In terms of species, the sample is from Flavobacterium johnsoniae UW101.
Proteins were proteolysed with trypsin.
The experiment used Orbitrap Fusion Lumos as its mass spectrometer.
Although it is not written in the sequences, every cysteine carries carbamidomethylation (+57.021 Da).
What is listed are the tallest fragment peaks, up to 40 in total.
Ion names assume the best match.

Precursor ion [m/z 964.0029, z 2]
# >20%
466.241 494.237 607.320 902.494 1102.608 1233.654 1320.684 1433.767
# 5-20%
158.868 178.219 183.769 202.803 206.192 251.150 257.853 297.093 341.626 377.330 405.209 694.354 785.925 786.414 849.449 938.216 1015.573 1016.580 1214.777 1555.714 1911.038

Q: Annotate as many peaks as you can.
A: 405.209 y3 +TER, 902.494 y8, 1015.573 y9 +I, 1102.608 y10 +S, 1233.654 y11 +M, 1320.684 y12 +S, 1433.767 y13 +L, 785.925 y14++ +H, 494.237 b4, 607.320 b5 +L, 694.354 b6 +S, 466.241 a4, 251.150 internal HL, 1016.580 y9 M+1

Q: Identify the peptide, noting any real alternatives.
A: EVQHLSMSIPTSIVTER
Chance of being right: 99%
Competing matches: none

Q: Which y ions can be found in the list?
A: y3, y8, y9, y10, y11, y12, y13 and y14.